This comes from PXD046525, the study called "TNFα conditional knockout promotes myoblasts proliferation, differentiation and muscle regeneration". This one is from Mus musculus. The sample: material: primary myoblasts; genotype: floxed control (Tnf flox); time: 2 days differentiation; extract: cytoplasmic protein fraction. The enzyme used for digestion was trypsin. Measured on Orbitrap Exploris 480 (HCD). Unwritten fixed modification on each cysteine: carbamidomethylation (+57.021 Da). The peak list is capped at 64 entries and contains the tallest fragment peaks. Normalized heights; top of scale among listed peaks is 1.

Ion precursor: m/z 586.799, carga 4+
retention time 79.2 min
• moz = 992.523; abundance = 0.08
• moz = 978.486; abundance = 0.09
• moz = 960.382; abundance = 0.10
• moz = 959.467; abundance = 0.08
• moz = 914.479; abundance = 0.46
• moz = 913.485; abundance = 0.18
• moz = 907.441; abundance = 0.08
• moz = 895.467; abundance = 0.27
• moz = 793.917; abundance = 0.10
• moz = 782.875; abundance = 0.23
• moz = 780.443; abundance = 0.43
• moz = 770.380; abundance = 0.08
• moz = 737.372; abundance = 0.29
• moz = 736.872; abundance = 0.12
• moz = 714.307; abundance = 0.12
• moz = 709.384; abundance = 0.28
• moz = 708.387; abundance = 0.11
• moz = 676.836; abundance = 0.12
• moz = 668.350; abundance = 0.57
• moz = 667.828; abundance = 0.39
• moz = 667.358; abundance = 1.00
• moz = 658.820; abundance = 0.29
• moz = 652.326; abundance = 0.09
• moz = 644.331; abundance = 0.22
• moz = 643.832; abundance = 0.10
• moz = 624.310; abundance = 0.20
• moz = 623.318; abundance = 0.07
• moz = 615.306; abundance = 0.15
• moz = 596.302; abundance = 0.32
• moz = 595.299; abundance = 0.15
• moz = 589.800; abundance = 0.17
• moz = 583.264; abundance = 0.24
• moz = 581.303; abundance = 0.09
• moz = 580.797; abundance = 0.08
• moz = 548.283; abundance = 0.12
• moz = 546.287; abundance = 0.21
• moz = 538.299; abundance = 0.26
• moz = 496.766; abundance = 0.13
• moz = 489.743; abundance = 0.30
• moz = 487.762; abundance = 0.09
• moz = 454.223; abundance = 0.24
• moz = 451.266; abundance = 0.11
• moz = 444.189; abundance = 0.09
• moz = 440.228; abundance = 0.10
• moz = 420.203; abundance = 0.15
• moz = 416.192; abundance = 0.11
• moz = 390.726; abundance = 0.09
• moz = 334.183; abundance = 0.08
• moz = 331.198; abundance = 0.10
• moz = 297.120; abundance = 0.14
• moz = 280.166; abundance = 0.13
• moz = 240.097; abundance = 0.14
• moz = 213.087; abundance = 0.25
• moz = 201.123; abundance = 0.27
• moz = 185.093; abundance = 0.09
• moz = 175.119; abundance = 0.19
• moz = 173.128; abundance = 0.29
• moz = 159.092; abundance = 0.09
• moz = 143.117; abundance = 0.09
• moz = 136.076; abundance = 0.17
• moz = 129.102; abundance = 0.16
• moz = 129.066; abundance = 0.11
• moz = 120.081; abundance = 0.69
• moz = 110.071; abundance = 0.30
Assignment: SLLHGDFHALSSSPDLFS(-18.01)YIR
Confidence in the match: 45%
Neutral mass: 2343.167 Da
Annotation:
y5	667.358
imm. F	120.081
y6	780.443
b13-H2O 2+	667.828
imm. H	110.071
b9 2+	489.743
a2	173.128
b2	201.123
y7	895.467
internal PD	213.087
b8 2+	454.223
b15 2+	782.875
b10 2+	546.287
b12-H2O 2+	624.310
y1	175.119
imm. Y	136.076
b11 2+	589.800
y8 2+	496.766
b13 2+	676.836
b4	451.266
b11-H2O 2+ isotope	581.303
y6 2+	390.726
b9	978.486
internal SP	185.093
y8-H2O 2+	487.762
b11-H2O 2+	580.797
y5 2+	334.183
b7	770.380
y8	992.523
b8	907.441
b6	623.318